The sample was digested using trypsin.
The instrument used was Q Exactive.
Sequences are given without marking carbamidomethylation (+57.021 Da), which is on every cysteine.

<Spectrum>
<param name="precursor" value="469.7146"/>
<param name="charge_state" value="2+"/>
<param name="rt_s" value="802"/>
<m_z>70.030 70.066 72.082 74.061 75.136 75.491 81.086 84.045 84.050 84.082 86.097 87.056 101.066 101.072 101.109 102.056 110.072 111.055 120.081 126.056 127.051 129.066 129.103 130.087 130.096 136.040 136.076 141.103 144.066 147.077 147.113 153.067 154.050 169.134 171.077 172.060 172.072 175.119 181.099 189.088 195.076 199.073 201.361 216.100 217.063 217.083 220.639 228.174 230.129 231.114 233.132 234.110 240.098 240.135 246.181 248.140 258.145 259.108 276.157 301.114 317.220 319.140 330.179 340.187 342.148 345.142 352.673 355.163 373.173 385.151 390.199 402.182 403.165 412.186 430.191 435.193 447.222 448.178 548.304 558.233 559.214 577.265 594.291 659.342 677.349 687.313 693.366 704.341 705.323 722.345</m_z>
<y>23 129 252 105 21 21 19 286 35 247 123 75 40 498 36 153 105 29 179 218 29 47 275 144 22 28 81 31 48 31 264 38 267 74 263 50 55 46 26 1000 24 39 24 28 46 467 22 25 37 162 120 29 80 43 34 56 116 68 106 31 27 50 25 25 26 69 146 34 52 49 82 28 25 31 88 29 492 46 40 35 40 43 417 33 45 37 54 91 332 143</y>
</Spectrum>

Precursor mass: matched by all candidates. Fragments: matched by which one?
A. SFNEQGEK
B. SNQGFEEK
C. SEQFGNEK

C fits best. Matched b and y ions: 2 for A, 2 for B and 8 for C.

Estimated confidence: almost certain
Interpreted peaks: 147.113 -> y1, 276.157 -> y2, 390.199 -> y3, 447.222 -> y4, 594.291 -> y5, 722.345 -> y6, 217.083 -> b2, 345.142 -> b3, 129.103 -> y1-H2O, 130.087 -> y1-NH3, 258.145 -> y2-H2O, 373.173 -> y3-NH3, 430.191 -> y4-NH3, 577.265 -> y5-NH3, 704.341 -> y6-H2O, 705.323 -> y6-NH3, 352.673 -> y6-H2O++, 199.073 -> b2-H2O, 189.088 -> a2, 172.072 -> int GN, 301.114 -> int GNE, 319.140 -> int FGN, 84.045 -> immonium E-H2O, 84.082 -> immonium K-NH3, 87.056 -> immonium N, 101.072 -> immonium Q, 101.109 -> immonium K, 102.056 -> immonium E, 120.081 -> immonium F